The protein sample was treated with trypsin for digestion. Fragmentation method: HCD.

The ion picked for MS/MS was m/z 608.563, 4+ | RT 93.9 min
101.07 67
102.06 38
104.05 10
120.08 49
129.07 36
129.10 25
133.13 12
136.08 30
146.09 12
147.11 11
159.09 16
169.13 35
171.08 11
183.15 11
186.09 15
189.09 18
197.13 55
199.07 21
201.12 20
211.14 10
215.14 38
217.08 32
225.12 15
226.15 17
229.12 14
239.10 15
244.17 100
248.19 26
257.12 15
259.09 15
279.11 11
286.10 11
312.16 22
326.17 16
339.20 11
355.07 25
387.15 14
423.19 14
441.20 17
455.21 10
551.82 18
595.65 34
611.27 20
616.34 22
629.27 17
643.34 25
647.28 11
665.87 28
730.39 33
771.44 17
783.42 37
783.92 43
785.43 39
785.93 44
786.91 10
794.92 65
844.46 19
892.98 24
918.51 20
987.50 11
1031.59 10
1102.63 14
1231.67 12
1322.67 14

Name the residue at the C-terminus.
It is lysine (K).

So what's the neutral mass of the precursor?
Subtract 1.00728 from the m/z and multiply the result by 4: 2430.223 Da.

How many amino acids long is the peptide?
Number of residues: 22.

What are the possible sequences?
EISESTPVEEVEALFKGDNLPK
P(correct): 0.99

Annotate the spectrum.
y1 at 147.11 | y2 at 244.17 | y6 at 643.34 | y7 at 771.44 | y8 at 918.51 | y9 at 1031.59 | y10 at 1102.63 | y10²⁺ at 551.82 | y11 at 1231.67 | y11²⁺ at 616.34 | y12²⁺ at 665.87 | y13²⁺ at 730.39 | y14²⁺ at 794.92 | y15²⁺ at 844.46 | y16²⁺ at 892.98 | y16³⁺ at 595.65 | y1-H2O at 129.10 | y2-H2O at 226.15 | b2-H2O at 225.12 | b3-H2O at 312.16 | b4-H2O at 441.20 | a1 at 102.06 | a2 at 215.14 | int(PV-CO) at 169.13 | int(ST-H2O) at 171.08 | int(LP-CO) at 183.15 | int(ST) at 189.09 | int(PV) at 197.13 | int(SE-H2O) at 199.07 | int(IS) at 201.12 | int(LP) at 211.14 | int(SE) at 217.08 | int(EE) at 259.09 | int(PVE) at 326.17 | int(PVEE) at 455.21 | Imm-F at 120.08

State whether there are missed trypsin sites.
1, located after K16.